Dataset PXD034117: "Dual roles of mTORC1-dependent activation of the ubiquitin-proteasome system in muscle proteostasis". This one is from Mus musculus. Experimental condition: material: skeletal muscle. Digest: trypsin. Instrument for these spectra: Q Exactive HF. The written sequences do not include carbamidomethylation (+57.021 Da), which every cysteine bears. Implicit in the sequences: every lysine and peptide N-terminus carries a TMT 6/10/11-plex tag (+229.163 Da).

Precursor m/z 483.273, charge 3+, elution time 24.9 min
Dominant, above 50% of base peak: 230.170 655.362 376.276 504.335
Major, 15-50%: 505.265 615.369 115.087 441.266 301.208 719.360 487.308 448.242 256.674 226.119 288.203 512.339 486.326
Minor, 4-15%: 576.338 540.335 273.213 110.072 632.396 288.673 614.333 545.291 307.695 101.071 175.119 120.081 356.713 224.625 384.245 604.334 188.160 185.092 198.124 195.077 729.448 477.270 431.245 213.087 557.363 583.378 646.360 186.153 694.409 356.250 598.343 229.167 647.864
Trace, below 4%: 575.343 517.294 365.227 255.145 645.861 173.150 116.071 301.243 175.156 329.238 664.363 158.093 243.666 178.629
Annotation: 376.276 -> y1+; 504.335 -> y2+; 632.396 -> y3+; 729.448 -> y4+; 365.227 -> y4++; 301.208 -> b1+; 448.242 -> b2+; 505.265 -> b3+; 604.334 -> b4+; 719.360 -> b5+; 486.326 -> y2-H2O+; 487.308 -> y2-NH3+; 615.369 -> y3-NH3+; 356.713 -> y4-NH3++; 384.245 -> b2-CH4SO+; 441.266 -> b3-CH4SO+; 540.335 -> b4-CH4SO+; 655.362 -> b5-CH4SO+; 273.213 -> a1+; 576.338 -> a4+; 477.270 -> p-H2O+++; 101.071 -> imm. Q; 230.170 -> intact tag
Rank 1: AM[Oxidation]GVDPQQK [firm, 99%]
Elemental formula: C56[13C]8H108N14[15N]2O19S | Matched intensity: 65% | Backbone bonds with an ion: 8 of 8 | Protein match: Myozenin-1 (Myoz1, Q9JK37) | Protein positions: 188-196 | Protein's organism: Mus musculus